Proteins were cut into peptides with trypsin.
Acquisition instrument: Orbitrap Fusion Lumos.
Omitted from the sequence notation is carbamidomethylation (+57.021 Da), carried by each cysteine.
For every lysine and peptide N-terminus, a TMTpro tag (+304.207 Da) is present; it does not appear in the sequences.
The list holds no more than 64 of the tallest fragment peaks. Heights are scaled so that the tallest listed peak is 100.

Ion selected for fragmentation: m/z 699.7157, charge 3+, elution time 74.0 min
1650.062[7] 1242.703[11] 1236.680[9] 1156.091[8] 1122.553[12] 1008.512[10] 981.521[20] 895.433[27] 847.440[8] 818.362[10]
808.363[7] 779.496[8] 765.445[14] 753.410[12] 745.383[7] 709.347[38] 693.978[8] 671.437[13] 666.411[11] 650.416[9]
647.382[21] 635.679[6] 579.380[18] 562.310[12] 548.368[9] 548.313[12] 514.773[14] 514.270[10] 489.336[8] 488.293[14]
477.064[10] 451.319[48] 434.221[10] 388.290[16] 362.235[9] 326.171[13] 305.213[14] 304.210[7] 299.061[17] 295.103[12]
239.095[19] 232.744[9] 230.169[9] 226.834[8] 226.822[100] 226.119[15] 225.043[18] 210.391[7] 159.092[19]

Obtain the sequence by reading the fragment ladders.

Precursor record: m/z 699.7157 | charge 3+ | neutral mass 2096.125 Da.

y ladder from the C-terminus, baseline water + proton = 19.018:
y1 451.319: +432.301 = K(+304.21)
y2 579.380: +128.061 = Q
y3 650.416: +71.036 = A
y4 765.445: +115.029 = D
From the last y ion up to MH+: 1331.69 = residues left unassigned

For the b series, read from the N-terminus and start from a proton (1.007):
b2 562.310: +561.303 = possibly C(+57.02) + P, or E + Q, after taking off the terminal +304.21
b3 709.347: +147.037 = M(+15.99)
b4 895.433: +186.086 = W
b5 1008.512: +113.079 = L/I
b6 1122.553: +114.041 = N

Joining the ladders at b 1122.553 and y 765.445: 210.14 = possibly L/I + P

Reading, N- to C-terminus: <gap 561.303>M[Oxidation]WLN<gap 210.14>DAQK (unresolved stretches are given as masses). Read L as L or I.

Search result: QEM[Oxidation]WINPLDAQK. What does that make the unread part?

561.303: [TMTpro]-QE, 561.308 by calculation
210.14: PL, 210.137 by calculation
Total: 2096.122 Da calculated, 2096.125 Da from the precursor.

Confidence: 0.99
Peak annotations: 451.319 is y1; 709.347 is b3; 895.433 is b4; 159.092 is imm(W); 579.380 is y2; 765.445 is y4; 305.213 is intact tag; 488.293 is y6 2+; 326.171 is int PLD; 1122.553 is b6; 562.310 is b2; 1008.512 is b5; 650.416 is y3